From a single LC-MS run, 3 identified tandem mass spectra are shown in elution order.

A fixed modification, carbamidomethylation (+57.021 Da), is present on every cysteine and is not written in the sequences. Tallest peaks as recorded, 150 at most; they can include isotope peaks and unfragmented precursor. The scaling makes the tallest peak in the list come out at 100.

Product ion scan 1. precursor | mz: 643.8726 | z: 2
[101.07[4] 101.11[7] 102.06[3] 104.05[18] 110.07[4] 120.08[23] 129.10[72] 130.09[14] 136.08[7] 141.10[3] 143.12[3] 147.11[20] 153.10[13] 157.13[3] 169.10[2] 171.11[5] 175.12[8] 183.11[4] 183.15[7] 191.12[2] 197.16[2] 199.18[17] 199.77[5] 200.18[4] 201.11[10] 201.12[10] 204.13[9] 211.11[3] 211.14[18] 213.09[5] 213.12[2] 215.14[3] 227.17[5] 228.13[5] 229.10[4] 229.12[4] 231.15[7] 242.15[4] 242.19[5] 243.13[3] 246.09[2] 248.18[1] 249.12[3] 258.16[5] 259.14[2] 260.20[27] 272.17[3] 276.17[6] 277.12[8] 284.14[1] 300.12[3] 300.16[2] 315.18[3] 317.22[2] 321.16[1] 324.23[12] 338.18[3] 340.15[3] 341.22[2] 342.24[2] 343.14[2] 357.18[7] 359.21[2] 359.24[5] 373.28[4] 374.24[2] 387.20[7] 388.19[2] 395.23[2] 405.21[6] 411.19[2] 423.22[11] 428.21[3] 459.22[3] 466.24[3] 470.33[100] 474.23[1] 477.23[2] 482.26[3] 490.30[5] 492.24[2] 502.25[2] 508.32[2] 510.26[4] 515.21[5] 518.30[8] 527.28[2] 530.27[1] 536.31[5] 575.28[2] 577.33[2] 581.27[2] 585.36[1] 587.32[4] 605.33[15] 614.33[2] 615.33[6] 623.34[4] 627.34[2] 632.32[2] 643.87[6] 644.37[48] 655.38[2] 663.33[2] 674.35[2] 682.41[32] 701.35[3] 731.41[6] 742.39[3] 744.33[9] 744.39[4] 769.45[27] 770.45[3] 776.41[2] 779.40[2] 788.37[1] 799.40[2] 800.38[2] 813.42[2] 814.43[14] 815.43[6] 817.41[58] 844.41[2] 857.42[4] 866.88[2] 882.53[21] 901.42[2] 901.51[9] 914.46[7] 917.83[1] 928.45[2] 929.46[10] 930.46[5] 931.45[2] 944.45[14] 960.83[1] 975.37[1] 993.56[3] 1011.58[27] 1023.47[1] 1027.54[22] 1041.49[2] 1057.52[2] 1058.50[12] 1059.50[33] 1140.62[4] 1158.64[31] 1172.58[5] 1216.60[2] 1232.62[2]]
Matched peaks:
mz,ion
147.11,y1 +K
260.20,y2 +L
373.28,y3 +L
470.33,y4 +P
585.36,y5 +D
682.41,y6 +P
769.45,y7 +S
882.53,y8 +L
1011.58,y9 +E
1158.64,y10 +F
276.17,b2 +KF
405.21,b3 +E
518.30,b4 +L
605.33,b5 +S
817.41,b7 +PD
914.46,b8 +P
1027.54,b9 +L
129.10,y1-H2O
130.09,y1-NH3
242.19,y2-H2O
993.56,y9-H2O
258.16,b2-H2O
259.14,b2-NH3
387.20,b3-H2O
388.19,b3-NH3
587.32,b5-H2O
799.40,b7-H2O
800.38,b7-NH3
101.11,a1
248.18,a2
490.30,a4
577.33,a5
643.87,prec++
183.11,int. LS-H2O
183.15,int. PL-CO
199.18,int. LL-CO
201.12,int. LS
211.14,int. PL
213.09,int. PD
215.14,int. EL-CO
227.17,int. LL
243.13,int. EL
249.12,int. FE-CO
277.12,int. FE
300.12,int. SPD
324.23,int. PLL
423.22,int. PDPL
477.23,int. FELS
536.31,int. PDPLL
102.06,E immonium
120.08,F immonium
200.18,int. LL-CO iso1
770.45,y7 iso1
Putative peptide: KFELSPDPLLK
Confidence in the match: near certain, 99%
Chemical formula: C61H99N13O17 | Precursor mass error: +1.9 ppm | Backbone bonds with an ion: 10 of 10 | Measured neutral mass: 1285.731 Da

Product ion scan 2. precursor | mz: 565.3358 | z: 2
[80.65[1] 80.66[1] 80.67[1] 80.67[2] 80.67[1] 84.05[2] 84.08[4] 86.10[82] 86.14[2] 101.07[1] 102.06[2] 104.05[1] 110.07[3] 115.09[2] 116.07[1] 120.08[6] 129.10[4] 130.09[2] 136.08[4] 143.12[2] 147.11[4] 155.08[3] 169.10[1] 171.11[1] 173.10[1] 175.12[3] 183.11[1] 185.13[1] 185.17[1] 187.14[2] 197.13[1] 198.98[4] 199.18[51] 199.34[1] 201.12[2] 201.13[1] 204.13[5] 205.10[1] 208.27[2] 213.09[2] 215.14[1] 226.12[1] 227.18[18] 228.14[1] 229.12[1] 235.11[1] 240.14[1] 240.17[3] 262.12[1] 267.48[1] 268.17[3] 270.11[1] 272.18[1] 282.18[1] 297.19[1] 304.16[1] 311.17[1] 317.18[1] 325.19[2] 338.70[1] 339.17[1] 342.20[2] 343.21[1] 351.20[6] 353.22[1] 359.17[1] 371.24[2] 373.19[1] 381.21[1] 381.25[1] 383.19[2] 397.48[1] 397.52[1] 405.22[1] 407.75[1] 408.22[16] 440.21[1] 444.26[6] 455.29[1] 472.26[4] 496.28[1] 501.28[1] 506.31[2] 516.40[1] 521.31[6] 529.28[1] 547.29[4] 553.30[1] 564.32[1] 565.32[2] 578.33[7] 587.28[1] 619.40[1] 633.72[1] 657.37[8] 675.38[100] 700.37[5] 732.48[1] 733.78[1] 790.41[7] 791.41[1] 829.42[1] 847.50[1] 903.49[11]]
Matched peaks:
mz,ion
147.11,y1 +K
204.13,y2 +G
351.20,y3 +F
408.22,y4 +G
521.31,y5 +I
578.33,y6 +G
675.38,y7 +P
790.41,y8 +D
903.49,y9 +L
227.18,b2 +II
455.29,b4 +LD
129.10,y1-H2O
130.09,y1-NH3
199.18,a2
143.12,int. GI-CO
155.08,int. PG
171.11,int. GI
201.12,int. LD-CO
205.10,int. GF
213.09,int. DP
228.14,int. GIG
229.12,int. LD
262.12,int. GFG
268.17,int. PGI
270.11,int. DPG
325.19,int. PGIG
342.20,int. ILD
383.19,int. LDPG
472.26,int. PGIGF
529.28,int. PGIGFG
84.08,K-NH3 immonium
86.10,L/I immonium
120.08,F immonium
791.41,y8 iso1
Putative peptide: IILDPGIGFGK
Confidence in the match: near certain, 99%
Chemical formula: C54H88N12O14 | Precursor mass error: +2.4 ppm | Backbone bonds with an ion: 9 of 10 | Measured neutral mass: 1128.657 Da

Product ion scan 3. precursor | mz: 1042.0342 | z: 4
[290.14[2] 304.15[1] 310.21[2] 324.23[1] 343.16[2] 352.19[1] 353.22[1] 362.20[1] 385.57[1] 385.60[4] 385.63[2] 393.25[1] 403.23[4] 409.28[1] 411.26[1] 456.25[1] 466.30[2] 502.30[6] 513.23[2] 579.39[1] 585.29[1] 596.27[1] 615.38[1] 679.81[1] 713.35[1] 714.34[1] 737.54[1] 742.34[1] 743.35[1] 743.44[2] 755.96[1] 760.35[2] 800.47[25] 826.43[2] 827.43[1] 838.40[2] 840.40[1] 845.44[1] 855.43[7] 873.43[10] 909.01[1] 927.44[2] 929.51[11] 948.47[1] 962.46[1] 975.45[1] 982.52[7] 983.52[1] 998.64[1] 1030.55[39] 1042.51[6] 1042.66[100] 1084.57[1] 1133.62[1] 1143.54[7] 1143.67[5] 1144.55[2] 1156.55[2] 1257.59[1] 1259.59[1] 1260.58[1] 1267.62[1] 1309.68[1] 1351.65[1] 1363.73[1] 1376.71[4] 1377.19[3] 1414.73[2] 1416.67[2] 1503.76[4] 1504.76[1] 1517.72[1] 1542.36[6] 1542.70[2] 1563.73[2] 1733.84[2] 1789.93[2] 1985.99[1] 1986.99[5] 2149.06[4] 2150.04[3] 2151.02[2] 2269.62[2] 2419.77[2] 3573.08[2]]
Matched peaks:
mz,ion
290.14,y2 +DR
403.23,y3 +L
502.30,y4 +V
615.38,y5 +I
743.44,y6 +Q
800.47,y7 +G
929.51,y8 +E
1030.55,y9 +T
1363.73,y12 +GYI
1789.93,y16
760.35,b8
873.43,b9 +I
1414.73,b14
456.25,y8-H2O++
513.23,b6-H2O
742.34,b8-H2O
855.43,b9-H2O
1986.99,b38-H2O++
845.44,a9
324.23,int. IPI
411.26,int. PILS
Putative peptide: GSEGSITQIPILSMPSDDISHPIPDLTGYITEGQIVLDR
Confidence in the match: very likely, 90%
Chemical formula: C182H294N46O63S | Precursor mass error: +3.4 ppm | Backbone bonds with an ion: 13 of 38 | Measured neutral mass: 4164.108 Da

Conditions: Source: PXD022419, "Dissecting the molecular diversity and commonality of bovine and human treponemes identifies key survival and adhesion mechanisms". The sample was digested using trypsin. Instrument: Q Exactive.